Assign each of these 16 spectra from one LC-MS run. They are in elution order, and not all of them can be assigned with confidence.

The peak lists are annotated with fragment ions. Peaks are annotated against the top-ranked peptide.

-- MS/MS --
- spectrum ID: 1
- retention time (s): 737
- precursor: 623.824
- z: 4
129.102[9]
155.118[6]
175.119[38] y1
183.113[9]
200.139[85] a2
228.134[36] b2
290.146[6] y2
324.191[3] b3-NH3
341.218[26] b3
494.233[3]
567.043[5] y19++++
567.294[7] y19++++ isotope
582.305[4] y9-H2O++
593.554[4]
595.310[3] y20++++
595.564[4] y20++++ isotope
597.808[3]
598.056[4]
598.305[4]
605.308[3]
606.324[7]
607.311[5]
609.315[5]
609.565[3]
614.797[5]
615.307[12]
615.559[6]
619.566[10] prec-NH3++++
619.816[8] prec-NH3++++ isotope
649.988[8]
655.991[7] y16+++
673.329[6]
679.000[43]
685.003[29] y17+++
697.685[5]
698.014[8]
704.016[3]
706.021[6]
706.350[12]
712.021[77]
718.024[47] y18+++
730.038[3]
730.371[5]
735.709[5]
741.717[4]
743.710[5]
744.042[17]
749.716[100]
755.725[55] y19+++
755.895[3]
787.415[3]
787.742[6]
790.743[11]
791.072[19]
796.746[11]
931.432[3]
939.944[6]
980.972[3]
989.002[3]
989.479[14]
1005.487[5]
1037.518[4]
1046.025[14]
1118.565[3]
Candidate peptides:
1. NLLVSGANERQEQPRQPREDR (0.85)
Calculated mass: 2491.2640 Da
Bonds covered: 7 of 20
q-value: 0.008
Protein match: RNP-1 like RNA-binding protein (Amuc_0967, B2UQR4)

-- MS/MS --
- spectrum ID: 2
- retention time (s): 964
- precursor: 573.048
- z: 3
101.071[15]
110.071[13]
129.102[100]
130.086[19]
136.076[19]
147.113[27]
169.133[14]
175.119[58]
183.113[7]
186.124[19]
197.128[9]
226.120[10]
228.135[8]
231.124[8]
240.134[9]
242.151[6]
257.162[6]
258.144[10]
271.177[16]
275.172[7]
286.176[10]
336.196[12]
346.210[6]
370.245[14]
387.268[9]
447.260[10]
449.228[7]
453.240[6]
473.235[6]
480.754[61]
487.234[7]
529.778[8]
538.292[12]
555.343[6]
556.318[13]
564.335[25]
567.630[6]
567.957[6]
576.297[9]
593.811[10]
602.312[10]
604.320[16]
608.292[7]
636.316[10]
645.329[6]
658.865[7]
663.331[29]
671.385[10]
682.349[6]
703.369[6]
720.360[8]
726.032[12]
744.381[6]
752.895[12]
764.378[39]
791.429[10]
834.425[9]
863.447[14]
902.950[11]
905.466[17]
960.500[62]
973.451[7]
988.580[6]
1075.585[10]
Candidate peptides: not identified
Some peaks fit a peptide that may have been co-isolated: LNEKHYGMLQGLNKSETAQK (4+, m/z 573.05): y1 147.11, b2 228.14, y2 275.17, y3 346.21, y5 576.30, y6 663.33, y7 791.43, y8 905.47, b8 973.45

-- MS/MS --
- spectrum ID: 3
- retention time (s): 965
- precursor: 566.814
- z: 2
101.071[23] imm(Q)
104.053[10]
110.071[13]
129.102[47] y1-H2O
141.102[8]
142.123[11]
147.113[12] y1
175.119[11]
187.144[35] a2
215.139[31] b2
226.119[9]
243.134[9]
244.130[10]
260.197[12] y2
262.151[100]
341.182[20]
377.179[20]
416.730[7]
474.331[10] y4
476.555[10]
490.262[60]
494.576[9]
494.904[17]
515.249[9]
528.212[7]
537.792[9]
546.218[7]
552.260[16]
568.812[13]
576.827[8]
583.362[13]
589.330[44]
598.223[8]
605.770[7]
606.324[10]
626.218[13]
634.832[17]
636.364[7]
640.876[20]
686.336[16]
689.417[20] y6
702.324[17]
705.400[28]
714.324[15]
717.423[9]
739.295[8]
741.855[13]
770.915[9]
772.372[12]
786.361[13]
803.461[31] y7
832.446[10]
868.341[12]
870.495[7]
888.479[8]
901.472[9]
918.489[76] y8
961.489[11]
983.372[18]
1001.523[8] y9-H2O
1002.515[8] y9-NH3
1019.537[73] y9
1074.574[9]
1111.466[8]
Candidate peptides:
1. ITDNSQTILK (0.98)
Calculated mass: 1131.6136 Da
Bonds covered: 7 of 9
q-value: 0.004
Protein match: Vitamin B12-dependent ribonucleotide reductase (Amuc_1970, B2UNR7)

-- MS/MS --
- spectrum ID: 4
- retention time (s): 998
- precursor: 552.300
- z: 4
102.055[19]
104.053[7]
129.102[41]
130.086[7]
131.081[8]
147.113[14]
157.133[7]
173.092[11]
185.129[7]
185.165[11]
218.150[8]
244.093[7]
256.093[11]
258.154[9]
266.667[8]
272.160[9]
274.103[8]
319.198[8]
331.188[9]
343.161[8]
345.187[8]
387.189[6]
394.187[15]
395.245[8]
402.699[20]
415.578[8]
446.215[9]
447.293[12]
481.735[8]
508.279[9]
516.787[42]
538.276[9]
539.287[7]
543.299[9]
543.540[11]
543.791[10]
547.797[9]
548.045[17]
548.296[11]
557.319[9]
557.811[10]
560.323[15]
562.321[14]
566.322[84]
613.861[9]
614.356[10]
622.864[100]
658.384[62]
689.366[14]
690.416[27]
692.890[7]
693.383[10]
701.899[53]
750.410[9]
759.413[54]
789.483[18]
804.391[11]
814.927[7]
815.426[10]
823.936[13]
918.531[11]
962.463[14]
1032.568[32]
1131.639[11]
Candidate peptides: no peptide assigned

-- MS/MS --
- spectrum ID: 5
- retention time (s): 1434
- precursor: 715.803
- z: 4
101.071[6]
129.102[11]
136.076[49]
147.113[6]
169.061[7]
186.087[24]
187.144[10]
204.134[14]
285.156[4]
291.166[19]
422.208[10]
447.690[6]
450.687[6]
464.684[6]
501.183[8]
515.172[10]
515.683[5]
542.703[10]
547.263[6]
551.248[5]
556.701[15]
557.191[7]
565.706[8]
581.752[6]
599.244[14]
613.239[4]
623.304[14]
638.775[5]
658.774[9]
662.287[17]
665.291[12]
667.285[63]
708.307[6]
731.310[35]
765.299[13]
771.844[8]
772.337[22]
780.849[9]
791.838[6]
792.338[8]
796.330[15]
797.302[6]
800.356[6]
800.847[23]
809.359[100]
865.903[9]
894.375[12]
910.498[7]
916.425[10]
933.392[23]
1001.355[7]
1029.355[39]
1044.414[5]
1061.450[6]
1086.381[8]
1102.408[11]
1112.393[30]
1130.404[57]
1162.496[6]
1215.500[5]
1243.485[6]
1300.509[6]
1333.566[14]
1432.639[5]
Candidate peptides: no reliable match

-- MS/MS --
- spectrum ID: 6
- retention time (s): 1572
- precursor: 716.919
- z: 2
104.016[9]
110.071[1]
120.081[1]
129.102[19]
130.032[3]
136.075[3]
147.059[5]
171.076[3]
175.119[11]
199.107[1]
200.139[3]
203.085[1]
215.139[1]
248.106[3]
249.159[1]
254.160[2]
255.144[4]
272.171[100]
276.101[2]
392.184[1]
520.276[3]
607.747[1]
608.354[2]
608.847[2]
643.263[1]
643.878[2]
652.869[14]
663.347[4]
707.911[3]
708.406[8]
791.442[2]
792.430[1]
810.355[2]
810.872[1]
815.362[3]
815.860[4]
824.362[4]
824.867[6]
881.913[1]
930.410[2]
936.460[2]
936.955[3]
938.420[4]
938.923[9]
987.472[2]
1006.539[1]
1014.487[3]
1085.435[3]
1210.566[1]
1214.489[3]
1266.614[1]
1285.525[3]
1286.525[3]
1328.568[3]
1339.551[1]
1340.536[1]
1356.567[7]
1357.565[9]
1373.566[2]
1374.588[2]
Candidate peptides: unknown

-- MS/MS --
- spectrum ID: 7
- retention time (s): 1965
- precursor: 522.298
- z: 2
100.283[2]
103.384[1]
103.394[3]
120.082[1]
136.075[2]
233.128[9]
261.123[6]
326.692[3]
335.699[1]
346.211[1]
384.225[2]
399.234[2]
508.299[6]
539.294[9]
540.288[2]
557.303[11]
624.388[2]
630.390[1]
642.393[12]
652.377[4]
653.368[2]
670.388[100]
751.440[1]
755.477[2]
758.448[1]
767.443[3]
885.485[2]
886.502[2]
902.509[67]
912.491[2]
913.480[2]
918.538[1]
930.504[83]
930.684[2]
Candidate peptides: unknown

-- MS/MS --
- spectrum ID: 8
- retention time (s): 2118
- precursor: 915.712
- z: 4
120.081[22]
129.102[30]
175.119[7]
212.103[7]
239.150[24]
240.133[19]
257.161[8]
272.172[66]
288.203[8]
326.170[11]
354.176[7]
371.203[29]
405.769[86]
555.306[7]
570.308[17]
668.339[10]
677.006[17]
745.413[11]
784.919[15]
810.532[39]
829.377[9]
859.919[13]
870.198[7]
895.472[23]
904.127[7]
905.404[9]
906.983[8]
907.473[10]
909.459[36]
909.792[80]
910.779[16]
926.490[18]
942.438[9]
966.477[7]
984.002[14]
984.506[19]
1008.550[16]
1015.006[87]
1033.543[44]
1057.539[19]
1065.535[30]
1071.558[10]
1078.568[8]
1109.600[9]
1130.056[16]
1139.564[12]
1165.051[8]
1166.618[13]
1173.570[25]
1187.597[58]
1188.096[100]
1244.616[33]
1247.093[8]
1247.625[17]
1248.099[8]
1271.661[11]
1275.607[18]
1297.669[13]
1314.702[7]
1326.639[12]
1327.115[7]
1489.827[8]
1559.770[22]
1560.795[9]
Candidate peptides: unidentified

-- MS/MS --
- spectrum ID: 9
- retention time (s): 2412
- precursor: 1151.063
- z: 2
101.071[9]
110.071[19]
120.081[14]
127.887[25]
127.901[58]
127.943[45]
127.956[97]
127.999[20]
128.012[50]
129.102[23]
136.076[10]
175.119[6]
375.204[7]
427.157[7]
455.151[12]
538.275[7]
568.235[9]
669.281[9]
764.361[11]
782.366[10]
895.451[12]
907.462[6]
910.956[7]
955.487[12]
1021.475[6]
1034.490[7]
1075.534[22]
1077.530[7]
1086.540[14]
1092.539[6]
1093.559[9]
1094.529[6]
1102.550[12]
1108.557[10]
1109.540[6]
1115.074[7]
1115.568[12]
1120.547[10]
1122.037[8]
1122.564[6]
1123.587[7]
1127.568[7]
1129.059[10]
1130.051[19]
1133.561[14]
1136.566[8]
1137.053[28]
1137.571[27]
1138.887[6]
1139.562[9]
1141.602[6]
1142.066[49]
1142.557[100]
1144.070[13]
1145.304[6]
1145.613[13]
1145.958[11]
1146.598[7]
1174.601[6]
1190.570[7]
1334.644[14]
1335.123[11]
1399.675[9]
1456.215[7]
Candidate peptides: no reliable match

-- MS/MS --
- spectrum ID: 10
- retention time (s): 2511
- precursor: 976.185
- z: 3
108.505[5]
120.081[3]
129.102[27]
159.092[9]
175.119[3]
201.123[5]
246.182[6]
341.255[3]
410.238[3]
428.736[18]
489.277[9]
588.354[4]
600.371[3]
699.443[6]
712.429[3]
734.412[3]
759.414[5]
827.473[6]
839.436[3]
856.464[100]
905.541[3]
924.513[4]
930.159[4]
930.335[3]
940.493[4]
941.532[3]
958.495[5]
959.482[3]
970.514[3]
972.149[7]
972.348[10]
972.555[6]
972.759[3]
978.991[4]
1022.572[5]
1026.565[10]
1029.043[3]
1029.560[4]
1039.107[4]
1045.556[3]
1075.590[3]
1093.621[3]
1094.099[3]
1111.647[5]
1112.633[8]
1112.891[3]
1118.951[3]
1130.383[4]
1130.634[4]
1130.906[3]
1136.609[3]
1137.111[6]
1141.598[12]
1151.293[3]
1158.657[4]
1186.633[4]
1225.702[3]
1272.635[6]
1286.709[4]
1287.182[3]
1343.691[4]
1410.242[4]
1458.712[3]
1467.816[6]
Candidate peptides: no confident match

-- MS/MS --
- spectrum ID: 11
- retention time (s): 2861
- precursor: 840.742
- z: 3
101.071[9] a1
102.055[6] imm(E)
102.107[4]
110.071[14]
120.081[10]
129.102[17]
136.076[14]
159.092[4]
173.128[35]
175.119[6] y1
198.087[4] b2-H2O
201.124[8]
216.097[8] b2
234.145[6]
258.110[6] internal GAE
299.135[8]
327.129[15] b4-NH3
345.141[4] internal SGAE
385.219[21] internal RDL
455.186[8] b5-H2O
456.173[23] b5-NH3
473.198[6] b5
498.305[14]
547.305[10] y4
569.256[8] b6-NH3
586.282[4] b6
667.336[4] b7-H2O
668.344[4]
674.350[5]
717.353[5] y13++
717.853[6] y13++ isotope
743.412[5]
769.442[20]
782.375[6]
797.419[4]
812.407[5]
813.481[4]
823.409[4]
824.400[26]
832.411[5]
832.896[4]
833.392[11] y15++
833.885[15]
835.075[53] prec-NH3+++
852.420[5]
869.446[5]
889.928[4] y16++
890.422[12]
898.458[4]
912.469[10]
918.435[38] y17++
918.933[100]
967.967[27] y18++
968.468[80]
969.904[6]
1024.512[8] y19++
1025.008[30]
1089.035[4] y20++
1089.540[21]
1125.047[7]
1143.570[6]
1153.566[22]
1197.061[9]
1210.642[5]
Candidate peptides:
1. QSGAEIVGLCEMGGEAAVRDLQMR (0.90)
Calculated mass: 2519.1931 Da
Bonds covered: 10 of 23
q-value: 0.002
Protein match: Endonuclease/exonuclease/phosphatase (Amuc_1518, B2ULF2)

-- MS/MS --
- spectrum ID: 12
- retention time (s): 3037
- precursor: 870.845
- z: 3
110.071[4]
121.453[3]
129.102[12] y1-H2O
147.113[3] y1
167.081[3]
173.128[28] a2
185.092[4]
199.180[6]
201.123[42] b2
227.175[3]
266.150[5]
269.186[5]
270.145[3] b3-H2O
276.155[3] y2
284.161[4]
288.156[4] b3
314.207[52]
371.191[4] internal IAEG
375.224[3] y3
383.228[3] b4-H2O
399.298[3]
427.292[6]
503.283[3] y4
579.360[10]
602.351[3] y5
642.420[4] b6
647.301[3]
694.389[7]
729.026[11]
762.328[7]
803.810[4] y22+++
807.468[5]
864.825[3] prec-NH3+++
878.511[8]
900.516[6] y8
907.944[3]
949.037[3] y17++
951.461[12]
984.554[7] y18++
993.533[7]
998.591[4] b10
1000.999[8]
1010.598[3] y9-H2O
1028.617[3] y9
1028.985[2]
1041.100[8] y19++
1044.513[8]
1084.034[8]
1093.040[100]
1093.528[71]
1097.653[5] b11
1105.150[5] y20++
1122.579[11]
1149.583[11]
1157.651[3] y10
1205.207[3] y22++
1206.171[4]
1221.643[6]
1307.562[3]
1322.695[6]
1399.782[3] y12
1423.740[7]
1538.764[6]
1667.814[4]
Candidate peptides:
1. TVSLKIAEGVVIELEKNAIVQVEK as its M+1 isotope (0.90)
Calculated mass: 2608.5051 Da
Bonds covered: 17 of 23
Probable co-eluting peptide: SIIIPSVSFEDTTVEDAIDYLRK (3+, m/z 871.12): b3 314.21, b4 427.29, y4 579.36, y5 694.39, y6 807.47, y7 878.51, y8 993.53, y9 1122.58, y10 1221.64, y11 1322.70, y12 1423.74, y13 1538.76, y14 1667.81

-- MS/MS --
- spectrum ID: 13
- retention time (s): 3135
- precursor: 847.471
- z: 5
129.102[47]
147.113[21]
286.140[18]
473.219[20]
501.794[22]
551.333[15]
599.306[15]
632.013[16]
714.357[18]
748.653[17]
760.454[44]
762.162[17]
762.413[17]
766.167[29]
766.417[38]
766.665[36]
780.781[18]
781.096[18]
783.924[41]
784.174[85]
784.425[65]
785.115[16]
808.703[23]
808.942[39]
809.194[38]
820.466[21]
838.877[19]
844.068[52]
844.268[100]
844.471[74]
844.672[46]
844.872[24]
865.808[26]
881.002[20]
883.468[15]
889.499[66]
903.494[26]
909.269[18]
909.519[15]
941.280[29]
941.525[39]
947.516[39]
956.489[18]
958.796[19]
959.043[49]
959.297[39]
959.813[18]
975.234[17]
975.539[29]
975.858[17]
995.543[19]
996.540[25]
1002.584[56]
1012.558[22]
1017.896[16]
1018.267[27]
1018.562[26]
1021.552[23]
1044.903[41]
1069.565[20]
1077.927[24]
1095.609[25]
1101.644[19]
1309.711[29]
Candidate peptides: unknown

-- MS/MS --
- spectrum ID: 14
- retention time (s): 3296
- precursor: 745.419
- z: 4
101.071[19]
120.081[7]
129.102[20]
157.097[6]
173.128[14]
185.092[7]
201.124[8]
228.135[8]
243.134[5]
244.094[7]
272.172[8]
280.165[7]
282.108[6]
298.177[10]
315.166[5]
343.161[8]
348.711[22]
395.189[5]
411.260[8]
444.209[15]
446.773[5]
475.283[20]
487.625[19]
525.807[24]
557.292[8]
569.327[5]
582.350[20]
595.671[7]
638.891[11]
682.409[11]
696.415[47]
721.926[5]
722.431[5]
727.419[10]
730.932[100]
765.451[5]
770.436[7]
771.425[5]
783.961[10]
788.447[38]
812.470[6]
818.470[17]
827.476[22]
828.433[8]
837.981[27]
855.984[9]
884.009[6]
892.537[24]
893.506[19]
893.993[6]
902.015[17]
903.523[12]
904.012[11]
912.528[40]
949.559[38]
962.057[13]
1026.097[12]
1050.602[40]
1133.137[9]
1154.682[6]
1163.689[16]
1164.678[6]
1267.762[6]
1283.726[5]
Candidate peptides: no peptide assigned
Some peaks fit a peptide that may have been co-isolated: SLNEIKDKLLELGLSLGVQVDPSLLTGPVPQAKPR (5+, m/z 745.83): b2 201.12, y2 272.17, b3 315.17, b4 444.21, b5 557.29, y6 696.42, y8 892.54, y9 949.56, y10 1050.60, b10 1154.68, y11 1163.69, b11 1283.73

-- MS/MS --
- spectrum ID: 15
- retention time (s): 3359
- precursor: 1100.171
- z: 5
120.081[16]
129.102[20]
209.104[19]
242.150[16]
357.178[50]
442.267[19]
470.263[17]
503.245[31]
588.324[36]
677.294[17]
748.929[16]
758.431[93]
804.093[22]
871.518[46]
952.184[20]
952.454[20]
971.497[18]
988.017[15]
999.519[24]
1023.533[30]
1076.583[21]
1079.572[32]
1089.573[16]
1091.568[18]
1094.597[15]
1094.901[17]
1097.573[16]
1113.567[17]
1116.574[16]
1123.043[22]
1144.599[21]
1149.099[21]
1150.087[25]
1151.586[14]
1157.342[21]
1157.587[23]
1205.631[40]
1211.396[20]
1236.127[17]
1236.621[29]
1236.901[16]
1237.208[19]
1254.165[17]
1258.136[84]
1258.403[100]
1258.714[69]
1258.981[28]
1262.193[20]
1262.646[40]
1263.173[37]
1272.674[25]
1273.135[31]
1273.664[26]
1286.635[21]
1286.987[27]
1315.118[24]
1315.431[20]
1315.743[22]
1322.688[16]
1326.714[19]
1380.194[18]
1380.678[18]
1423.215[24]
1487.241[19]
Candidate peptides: not identified

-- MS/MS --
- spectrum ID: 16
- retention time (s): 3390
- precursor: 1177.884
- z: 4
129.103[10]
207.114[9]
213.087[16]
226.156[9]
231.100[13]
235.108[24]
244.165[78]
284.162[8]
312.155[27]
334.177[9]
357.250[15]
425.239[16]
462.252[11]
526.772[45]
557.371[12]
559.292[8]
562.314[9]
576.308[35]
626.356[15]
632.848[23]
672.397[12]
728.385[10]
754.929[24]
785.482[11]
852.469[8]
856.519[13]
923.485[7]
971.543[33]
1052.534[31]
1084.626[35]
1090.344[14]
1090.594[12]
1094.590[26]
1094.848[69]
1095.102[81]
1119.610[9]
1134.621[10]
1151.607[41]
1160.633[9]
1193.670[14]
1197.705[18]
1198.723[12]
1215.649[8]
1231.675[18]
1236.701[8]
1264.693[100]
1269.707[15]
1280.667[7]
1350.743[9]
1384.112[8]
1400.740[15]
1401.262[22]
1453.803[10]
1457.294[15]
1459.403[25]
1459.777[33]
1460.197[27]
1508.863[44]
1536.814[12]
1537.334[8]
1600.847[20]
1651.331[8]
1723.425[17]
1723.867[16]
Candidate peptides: unknown

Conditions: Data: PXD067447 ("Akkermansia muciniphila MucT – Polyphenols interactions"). The sample was sourced from Akkermansia muciniphila ATCC BAA-835. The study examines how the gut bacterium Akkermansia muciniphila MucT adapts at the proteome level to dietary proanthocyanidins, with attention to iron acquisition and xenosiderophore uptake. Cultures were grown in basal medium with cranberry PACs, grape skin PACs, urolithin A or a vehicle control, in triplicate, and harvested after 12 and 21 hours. Proteolysis: trypsin. Fragment spectra were generated by HCD and measured on Orbitrap Exploris 480.